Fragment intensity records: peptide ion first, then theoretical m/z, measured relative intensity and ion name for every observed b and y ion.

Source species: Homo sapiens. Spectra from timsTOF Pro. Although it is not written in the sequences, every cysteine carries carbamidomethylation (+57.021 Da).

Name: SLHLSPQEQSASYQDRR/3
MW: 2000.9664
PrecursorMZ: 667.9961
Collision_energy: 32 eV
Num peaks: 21
331.220 248 y2
338.182 429 b3
369.188 176 y5(2+)
446.247 181 y3
451.266 426 b4
510.759 150 b9(2+)
538.298 438 b5
555.768 202 y9(2+)
574.306 222 y4
620.289 199 y10(2+)
633.310 225 b12(2+)
684.319 233 y11(2+)
732.845 999 y12(2+)
763.410 155 b7
776.361 964 y13(2+)
832.903 843 y14(2+)
892.452 115 b8
895.438 173 y7
901.432 164 y15(2+)
982.470 43 y8
1265.612 72 b12

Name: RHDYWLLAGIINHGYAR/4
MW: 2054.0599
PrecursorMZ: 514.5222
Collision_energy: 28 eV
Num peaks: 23
246.156 306 y2
302.154 468 y5(2+)
379.672 693 b5(2+)
409.194 356 b3
409.219 144 y3
415.717 343 y7(2+)
436.214 599 b6(2+)
466.241 575 y4
500.770 606 y9(2+)
528.275 531 b8(2+)
536.288 75 y10(2+)
572.258 643 b4
592.830 618 y11(2+)
603.300 999 y5
649.372 231 y12(2+)
717.343 337 y6
758.337 62 b5
830.427 319 y7
871.421 331 b6
984.505 144 b7
1000.532 69 y9
1055.542 156 b8
1071.569 219 y10

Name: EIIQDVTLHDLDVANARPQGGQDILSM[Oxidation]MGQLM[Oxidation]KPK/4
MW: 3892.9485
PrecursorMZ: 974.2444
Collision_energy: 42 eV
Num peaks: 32
243.134 686 b2
244.166 982 y2
356.218 787 b3
372.261 694 y3
484.277 601 b4
519.296 719 y4
591.788 643 y10(2+)
599.304 635 b5
632.380 229 y5
648.330 390 y11(2+)
698.372 508 b6
760.439 610 y6
781.907 550 b14(2+)
799.420 93 b7
817.460 550 y7
874.447 525 b16(2+)
912.504 313 b8
952.497 567 b17(2+)
995.992 762 y18(2+)
1049.563 330 b9
1095.536 178 y9
1122.074 372 b21(2+)
1164.589 406 b10
1166.582 195 y21(2+)
1182.568 398 y10
1202.101 999 y22(2+)
1243.617 254 b23(2+)
1300.159 372 b24(2+)
1356.701 432 b25(2+)
1392.701 381 b12
1400.217 356 b26(2+)
1539.255 127 b28(2+)

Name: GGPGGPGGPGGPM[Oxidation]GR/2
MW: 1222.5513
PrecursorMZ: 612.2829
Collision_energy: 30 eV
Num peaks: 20
232.140 368 y2
269.124 756 b4
326.146 812 b5
423.199 486 b6
476.229 999 y4
480.220 666 b7
533.250 715 y5
537.242 777 b8
590.271 451 y6
634.294 284 b9
687.324 805 y7
691.316 715 b10
744.346 437 y8
748.337 375 b11
801.367 423 y9
898.420 950 y10
955.441 437 y11
992.425 326 b13
1012.463 326 y12
1109.516 284 y13

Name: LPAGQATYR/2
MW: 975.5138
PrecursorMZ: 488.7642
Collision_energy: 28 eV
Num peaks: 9
211.144 450 b2
439.230 304 y3
510.267 467 y4
538.298 386 b6
638.326 356 y5
639.346 245 b7
695.347 637 y6
766.384 999 y7
863.437 210 y8

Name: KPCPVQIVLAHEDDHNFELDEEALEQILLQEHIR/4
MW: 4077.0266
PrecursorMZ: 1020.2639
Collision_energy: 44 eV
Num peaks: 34
341.685 631 y5(2+)
386.186 895 b3
398.227 659 y6(2+)
425.262 462 y3
454.769 565 y7(2+)
511.311 584 y8(2+)
553.823 519 b10(2+)
554.305 537 y4
639.862 490 y10(2+)
682.363 933 y5
696.404 490 y11(2+)
710.365 594 b6
795.447 999 y6
796.444 236 y13(2+)
823.449 622 b7
870.430 339 b15(2+)
908.531 386 y7
922.518 217 b8
1000.986 481 b17(2+)
1021.615 452 y8
1065.507 613 b18(2+)
1106.639 198 b10
1122.049 500 b19(2+)
1149.674 452 y9
1170.098 509 y19(2+)
1179.563 622 b20(2+)
1278.716 509 y10
1296.141 207 y21(2+)
1308.605 462 b22(2+)
1344.124 264 b23(2+)
1400.666 339 b24(2+)
1462.838 424 y12
1486.705 744 y24(2+)
1529.217 207 b26(2+)

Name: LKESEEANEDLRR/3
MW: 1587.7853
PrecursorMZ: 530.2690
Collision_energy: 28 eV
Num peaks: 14
242.186 893 b2
294.155 397 b5(2+)
394.195 460 b7(2+)
401.712 631 y6(2+)
437.230 638 y7(2+)
444.304 354 y3
501.752 475 y8(2+)
515.738 71 b9(2+)
566.273 425 y9(2+)
609.789 935 y10(2+)
629.794 482 b11(2+)
674.310 999 y11(2+)
738.358 907 y12(2+)
1218.571 184 y10

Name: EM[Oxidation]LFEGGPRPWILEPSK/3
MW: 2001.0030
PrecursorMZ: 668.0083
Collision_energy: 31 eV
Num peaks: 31
234.145 133 y2
277.085 116 b2
287.166 154 y5(2+)
331.198 423 y3
390.169 189 b3
460.240 315 y4
485.274 219 y8(2+)
537.238 68 b4
565.769 166 b10(2+)
573.324 310 y5
611.851 247 y10(2+)
640.362 199 y11(2+)
658.808 123 b11(2+)
666.280 128 b5
668.872 999 y12(2+)
686.408 103 y6
715.350 131 b12(2+)
733.394 914 y13(2+)
806.928 677 y14(2+)
836.414 221 b14(2+)
863.470 929 y15(2+)
872.488 118 y7
877.376 96 b8
884.940 98 b15(2+)
928.456 86 b16(2+)
936.987 159 y16(2+)
969.540 176 y8
1033.477 111 b9
1125.641 50 y9
1279.716 196 y11
1336.737 88 y12

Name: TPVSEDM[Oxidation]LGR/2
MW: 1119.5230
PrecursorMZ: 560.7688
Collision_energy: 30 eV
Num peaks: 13
232.140 304 y2
298.176 756 b3
345.224 43 y3
385.208 256 b4
492.260 473 y4
514.251 87 b5
607.287 352 y5
629.278 295 b6
736.329 165 y6
823.361 999 y7
922.430 465 y8
946.419 43 b9
1019.483 265 y9